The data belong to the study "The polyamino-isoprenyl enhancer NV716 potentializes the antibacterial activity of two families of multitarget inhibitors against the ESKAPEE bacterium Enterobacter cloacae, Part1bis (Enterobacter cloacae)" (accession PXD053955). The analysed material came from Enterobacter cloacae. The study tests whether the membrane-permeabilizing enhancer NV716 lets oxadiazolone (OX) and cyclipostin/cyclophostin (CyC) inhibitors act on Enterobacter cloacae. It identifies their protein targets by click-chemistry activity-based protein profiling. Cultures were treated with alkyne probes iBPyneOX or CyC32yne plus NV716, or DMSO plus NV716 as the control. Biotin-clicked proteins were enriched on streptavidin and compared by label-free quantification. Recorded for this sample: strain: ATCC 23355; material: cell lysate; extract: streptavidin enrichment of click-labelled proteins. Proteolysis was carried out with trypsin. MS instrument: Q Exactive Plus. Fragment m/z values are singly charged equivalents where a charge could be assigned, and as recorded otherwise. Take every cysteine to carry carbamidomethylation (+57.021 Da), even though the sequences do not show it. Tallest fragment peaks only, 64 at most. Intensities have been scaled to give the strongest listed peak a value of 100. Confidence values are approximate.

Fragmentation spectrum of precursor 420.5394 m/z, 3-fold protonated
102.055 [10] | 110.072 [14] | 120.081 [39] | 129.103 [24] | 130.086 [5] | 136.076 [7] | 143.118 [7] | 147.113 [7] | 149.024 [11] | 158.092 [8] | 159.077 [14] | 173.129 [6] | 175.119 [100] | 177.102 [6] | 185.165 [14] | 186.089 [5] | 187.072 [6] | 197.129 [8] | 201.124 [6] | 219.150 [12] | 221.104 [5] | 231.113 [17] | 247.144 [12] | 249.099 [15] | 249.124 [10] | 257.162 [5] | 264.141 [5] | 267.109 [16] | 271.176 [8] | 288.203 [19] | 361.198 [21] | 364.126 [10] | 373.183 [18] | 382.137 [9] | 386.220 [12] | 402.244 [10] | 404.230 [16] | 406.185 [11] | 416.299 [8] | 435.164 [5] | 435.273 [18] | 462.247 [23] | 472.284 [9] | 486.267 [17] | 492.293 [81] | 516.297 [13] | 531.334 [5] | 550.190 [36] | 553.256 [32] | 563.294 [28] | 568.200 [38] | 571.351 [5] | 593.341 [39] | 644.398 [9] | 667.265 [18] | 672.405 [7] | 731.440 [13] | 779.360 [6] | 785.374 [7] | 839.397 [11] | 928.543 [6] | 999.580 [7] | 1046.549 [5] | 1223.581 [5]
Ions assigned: 102.055 = a(1) | 110.072 = imm(H) | 120.081 = imm(F) | 158.092 = y(1)-NH3 | 159.077 = internal TG | 173.129 = internal VT-CO | 175.119 = y(1) | 187.072 = internal N[Deamidated]A | 201.124 = internal VT | 249.099 = b(2)-H2O | 267.109 = b(2) | 271.176 = y(2)-NH3 | 288.203 = y(2) | 364.126 = b(3)-H2O | 382.137 = b(3) | 435.164 = b(4)-H2O | 435.273 = y(3) | 492.293 = y(4) | 550.190 = b(5)-H2O | 568.200 = b(5) | 593.341 = y(5) | 667.265 = b(6)
Peptide candidates:
  EHN[Deamidated]ADVTGFIR - firm
Chemical formula: C54H82N16O19
Monoisotopic mass: 1258.5942 Da
Protein: Elongation factor Ts (tsf, A0ABD0BS32)
Residues: 248-258
Taxon: Enterobacter cloacae